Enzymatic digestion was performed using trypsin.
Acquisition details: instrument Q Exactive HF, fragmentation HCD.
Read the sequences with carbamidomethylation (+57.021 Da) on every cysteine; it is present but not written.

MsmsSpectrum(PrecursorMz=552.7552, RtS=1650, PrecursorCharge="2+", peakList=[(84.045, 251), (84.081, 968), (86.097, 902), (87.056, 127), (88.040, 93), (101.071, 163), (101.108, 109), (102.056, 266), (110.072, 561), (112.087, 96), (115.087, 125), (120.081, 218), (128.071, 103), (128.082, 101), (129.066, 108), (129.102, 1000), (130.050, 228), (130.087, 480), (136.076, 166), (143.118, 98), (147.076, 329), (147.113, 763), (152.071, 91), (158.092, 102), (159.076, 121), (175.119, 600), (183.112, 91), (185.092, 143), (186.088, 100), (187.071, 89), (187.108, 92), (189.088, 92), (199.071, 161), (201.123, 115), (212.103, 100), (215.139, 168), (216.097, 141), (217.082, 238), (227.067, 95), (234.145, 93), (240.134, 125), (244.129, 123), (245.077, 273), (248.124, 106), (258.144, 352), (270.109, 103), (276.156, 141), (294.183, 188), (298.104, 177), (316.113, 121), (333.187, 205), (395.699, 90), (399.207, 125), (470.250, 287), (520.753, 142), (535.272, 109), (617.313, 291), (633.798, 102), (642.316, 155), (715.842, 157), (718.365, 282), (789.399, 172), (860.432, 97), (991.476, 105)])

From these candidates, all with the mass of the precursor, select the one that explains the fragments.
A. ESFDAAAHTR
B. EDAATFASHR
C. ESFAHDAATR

Choice B, EDAATFASHR. Matched b and y ions per candidate: 2 for A, 9 for B and 2 for C.

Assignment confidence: probable
Interpreted peaks:
m/z 175.12: y1
m/z 399.21: y3
m/z 470.25: y4
m/z 617.31: y5
m/z 718.37: y6
m/z 789.40: y7
m/z 860.43: y8
m/z 245.08: b2
m/z 316.11: b3
m/z 158.09: y1-NH3
m/z 227.07: b2-H2O
m/z 298.10: b3-H2O
m/z 102.06: a1
m/z 217.08: a2
m/z 244.13: internal-AAT
m/z 84.05: imm E-H2O
m/z 88.04: imm D
m/z 110.07: imm H
m/z 112.09: imm R-NH3
m/z 120.08: imm F